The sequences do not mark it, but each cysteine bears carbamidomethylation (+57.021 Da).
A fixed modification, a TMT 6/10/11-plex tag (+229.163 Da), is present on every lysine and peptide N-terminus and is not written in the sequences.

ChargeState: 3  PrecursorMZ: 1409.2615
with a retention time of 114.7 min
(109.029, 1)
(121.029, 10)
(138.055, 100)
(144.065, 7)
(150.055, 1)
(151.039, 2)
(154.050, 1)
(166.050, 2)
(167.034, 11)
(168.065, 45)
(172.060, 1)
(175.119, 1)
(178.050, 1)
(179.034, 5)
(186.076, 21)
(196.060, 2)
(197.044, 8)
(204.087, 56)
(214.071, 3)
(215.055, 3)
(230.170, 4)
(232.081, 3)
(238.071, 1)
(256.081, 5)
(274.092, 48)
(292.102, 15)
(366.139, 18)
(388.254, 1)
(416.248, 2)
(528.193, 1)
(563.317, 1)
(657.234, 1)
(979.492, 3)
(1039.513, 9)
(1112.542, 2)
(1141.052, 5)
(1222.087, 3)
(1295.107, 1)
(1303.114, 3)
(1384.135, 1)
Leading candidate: WFTSGLASN(+2350.83)SSWFR
Confidence: 0.90
Mods: an N-glycan of composition HexNAc4Hex5Fuc1NeuAc2 on N9
Monoisotopic mass: 4224.7618 Da
Share of listed intensity explained: 84%
Backbone bonds with an ion: 3 of 13
Neutral mass: 4224.763 Da
Marked peaks:
(109.029, 1) "unknown"
(121.029, 10) "unknown"
(138.055, 100) "HexNAc fragment"
(144.065, 7) "HexNAc fragment"
(150.055, 1) "unknown"
(151.039, 2) "unknown"
(154.050, 1) "unknown"
(166.050, 2) "unknown"
(167.034, 11) "unknown"
(168.065, 45) "HexNAc-2H2O"
(172.060, 1) "unknown"
(175.119, 1) "y1"
(178.050, 1) "unknown"
(179.034, 5) "unknown"
(186.076, 21) "HexNAc-H2O"
(196.060, 2) "unknown"
(197.044, 8) "unknown"
(204.087, 56) "HexNAc"
(214.071, 3) "unknown"
(215.055, 3) "unknown"
(230.170, 4) "tag ion"
(232.081, 3) "unknown"
(238.071, 1) "unknown"
(256.081, 5) "unknown"
(274.092, 48) "NeuAc-H2O"
(292.102, 15) "NeuAc"
(366.139, 18) "HexHexNAc"
(388.254, 1) "a1"
(416.248, 2) "b1"
(528.193, 1) "Hex2HexNAc"
(563.317, 1) "b2"
(657.234, 1) "HexHexNAcNeuAc"
(979.492, 3) "unknown"
(1039.513, 9) "Y1^2"
(1112.542, 2) "Y1+Fuc^2"
(1141.052, 5) "Y2^2"
(1222.087, 3) "Y3^2"
(1295.107, 1) "unknown"
(1303.114, 3) "Y4^2"
(1384.135, 1) "Y5^2"

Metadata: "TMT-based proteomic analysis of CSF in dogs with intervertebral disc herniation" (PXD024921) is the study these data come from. Organism: Canis lupus familiaris. Proteins were proteolysed with trypsin. The peptides were measured on Q Exactive Plus.